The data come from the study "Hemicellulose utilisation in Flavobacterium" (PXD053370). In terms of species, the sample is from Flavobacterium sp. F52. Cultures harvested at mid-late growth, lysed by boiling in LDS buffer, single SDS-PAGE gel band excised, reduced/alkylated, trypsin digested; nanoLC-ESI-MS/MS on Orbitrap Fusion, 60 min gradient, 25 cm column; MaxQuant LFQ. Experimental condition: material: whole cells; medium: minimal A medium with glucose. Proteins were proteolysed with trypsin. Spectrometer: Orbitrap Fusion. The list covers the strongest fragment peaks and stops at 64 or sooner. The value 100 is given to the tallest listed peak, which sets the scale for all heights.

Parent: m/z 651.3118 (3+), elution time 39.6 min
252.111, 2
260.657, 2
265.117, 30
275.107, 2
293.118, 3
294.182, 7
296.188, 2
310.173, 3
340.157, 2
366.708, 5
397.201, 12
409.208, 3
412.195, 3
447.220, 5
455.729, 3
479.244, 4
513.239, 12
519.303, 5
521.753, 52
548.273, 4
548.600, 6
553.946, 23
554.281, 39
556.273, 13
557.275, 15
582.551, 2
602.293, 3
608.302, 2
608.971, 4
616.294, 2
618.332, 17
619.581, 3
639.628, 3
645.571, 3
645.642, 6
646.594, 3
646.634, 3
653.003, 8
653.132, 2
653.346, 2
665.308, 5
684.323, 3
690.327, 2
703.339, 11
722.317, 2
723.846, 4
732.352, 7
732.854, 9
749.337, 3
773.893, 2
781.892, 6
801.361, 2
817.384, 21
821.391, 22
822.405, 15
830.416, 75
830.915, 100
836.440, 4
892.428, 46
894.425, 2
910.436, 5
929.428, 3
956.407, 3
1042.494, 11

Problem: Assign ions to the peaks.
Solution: 252.111: GHG internal, 265.117: a2, 275.107: b2-H2O, 293.118: b2, 294.182: y2, 409.208: y3, 455.729: b9++, 513.239: y8-NH3++, 521.753: y8++, 548.273: y9-H2O++, 553.946: y15+++, 554.281: y15+++ 13C, 556.273: y4, 557.275: y9++, 608.302: y16+++, 616.294: b12-H2O++, 645.642: precursor-NH3+++, 665.308: b6-H2O, 690.327: b13-NH3++, 703.339: y5, 722.317: b7-H2O, 723.846: y13-NH3++, 732.352: y13++, 732.854: y13++ 13C, 781.892: y14++, 817.384: y6, 821.391: b8-H2O, 830.416: y15++, 830.915: y15++ 13C, 892.428: b9-H2O, 894.425: b16-H2O++, 910.436: b9, 1042.494: y8

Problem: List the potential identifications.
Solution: EYPVGHGVAPQNFFDFK
Reliability: 0.99